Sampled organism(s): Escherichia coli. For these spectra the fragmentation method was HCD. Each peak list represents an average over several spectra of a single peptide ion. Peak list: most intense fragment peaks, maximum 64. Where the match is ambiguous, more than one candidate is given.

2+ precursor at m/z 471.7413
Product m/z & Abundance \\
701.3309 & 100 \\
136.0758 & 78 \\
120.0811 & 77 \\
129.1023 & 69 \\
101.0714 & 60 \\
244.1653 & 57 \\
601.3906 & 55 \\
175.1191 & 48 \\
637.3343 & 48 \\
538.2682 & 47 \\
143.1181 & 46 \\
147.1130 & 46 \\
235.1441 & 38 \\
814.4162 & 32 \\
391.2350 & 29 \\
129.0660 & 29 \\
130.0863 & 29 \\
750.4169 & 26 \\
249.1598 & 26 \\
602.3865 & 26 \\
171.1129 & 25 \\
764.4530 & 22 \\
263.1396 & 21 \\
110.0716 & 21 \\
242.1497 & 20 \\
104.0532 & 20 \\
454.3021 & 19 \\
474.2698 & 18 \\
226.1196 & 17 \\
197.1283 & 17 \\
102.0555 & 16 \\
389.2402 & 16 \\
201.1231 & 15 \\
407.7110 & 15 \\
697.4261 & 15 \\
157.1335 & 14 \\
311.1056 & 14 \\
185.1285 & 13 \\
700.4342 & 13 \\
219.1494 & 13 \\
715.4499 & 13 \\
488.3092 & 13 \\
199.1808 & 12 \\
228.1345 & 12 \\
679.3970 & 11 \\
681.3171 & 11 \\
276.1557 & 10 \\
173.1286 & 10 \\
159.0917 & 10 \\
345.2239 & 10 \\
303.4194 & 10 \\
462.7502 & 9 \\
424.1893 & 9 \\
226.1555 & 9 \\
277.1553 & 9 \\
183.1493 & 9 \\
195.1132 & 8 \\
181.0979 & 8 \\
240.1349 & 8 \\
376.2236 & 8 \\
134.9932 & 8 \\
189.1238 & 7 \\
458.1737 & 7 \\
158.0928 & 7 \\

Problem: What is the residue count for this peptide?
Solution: 8 residues long.

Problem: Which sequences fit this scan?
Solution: GALYM(ox)FPK (high, 99%)

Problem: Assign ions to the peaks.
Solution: y1 at 147.1130; y2 at 244.1653; y3 at 391.2350; y4 at 538.2682; y5 at 701.3309; y6 at 814.4162; y6++ at 407.7110; b2 at 129.0660; b3 at 242.1497; y1-H2O at 129.1023; y1-NH3 at 130.0863; y2-H2O at 226.1555; y4-CH4SO at 474.2698; y5-CH4SO at 637.3343; y6-CH4SO at 750.4169; a2 at 101.0714; internal AL-CO at 157.1335; internal AL at 185.1285; internal LY-CO at 249.1598; internal LY at 277.1553; internal YM(ox) at 311.1056; internal LYM(ox) at 424.1893; internal YM(ox)F at 458.1737; immonium M at 104.0532; immonium F at 120.0811; immonium Y at 136.0758

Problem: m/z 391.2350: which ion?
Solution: The peak at m/z 391.2350 is assigned to y3, which represents the last 3 residues (FPK), charge 1+.

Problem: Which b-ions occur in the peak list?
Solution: b2 and b3.